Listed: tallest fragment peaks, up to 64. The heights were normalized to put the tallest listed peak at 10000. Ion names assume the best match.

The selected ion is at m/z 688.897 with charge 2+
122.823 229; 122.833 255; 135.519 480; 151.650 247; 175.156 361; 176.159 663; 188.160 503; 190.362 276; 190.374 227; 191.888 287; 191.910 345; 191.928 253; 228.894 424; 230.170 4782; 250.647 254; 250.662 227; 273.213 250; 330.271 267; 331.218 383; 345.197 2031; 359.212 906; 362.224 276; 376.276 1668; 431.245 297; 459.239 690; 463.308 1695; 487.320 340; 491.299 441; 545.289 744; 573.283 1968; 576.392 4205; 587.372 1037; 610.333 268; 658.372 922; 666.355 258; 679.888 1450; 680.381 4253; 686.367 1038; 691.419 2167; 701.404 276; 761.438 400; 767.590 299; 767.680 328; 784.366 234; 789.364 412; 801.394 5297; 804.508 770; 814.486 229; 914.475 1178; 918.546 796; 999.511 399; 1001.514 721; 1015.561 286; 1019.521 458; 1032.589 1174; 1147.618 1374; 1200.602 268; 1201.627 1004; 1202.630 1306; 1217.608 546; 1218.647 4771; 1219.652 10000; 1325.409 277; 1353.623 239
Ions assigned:
ion	m/z
y1	376.276
y2	463.308
y3	576.392
y4	691.419
y5	804.508
y6	918.546
y7	1032.589
b1	345.197
b2	459.239
b3	573.283
b4	686.367
b5	801.394
b6	914.475
b7	1001.514
y7-NH3	1015.561
b5-NH3	784.366
a2	431.245
a3	545.289
a4	658.372
p-H2O^2	679.888
p-NH3^2	680.381
whole tag	230.170
Best hit: [+229.1629]-DNNIDLSK[+229.1629]
Posterior probability: 0.99
Chemical formula: C53[13C]8H103N13[15N]2O20 | Theoretical neutral mass: 1375.7713 Da | Intensity explained: 54% | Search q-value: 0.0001 | Order not shown by the fragments: none

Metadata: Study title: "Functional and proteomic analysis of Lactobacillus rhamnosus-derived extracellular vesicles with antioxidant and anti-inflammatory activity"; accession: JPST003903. Sample origin: Lacticaseibacillus rhamnosus. Recorded for this sample: strain: BS-Pro-8 (KCTC 15876BP); material: bacterial vesicles (extracellular vesicles and cell-derived vesicles, pooled); method: TMT 6-plex, nano-LC C18, Orbitrap Exploris 480; tmt channels: extracellular vesicles and cell-derived vesicles. Cleaved with trypsin. The fragments were produced by HCD.